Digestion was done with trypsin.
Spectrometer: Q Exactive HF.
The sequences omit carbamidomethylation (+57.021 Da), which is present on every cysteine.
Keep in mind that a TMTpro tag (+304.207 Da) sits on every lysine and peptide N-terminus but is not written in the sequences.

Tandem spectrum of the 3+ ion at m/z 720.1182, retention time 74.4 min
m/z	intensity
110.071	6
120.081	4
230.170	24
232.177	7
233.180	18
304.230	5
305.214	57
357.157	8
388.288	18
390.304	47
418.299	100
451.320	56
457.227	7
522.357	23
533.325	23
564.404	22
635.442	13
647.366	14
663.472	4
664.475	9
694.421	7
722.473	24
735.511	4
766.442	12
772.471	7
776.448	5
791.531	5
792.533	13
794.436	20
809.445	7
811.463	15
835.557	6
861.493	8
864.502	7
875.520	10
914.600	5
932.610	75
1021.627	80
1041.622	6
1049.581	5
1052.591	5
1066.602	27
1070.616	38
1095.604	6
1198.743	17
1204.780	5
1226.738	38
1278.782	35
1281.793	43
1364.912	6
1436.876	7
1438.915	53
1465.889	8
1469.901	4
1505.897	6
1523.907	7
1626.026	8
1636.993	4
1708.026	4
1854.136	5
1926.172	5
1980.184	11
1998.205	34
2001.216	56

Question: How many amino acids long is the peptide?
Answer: Residues: 11.

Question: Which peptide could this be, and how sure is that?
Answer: IDNFKPLSLAK
Chance of being right: 0.99
Other contenders: nothing close

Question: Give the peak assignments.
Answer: 120.081 -> Imm-F; 305.214 -> tag ion; 390.304 -> a1; 418.299 -> b1; 451.320 -> y1; 522.357 -> y2; 533.325 -> b2; 635.442 -> y3; 647.366 -> b3; 694.421 -> int NFK; 722.473 -> y4; 766.442 -> a4; 794.436 -> b4; 809.445 -> int DNFK; 835.557 -> y5; 914.600 -> y6-H2O; 932.610 -> y6; 1198.743 -> a5; 1226.738 -> b5; 1364.912 -> y7; 1436.876 -> b7; 1505.897 -> b8-H2O; 1523.907 -> b8; 1626.026 -> y9; 1636.993 -> b9; 1708.026 -> b10

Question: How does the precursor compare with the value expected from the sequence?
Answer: The m/z calculates to 720.1187, so the error is -0.7 ppm.

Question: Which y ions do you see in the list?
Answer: y1, y2, y3, y4, y5, y6, y7 and y9.

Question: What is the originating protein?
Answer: Transmembrane protein 43 (Tmem43, Q5XIP9), residues 200 to 210.

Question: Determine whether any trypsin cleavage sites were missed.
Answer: No, none.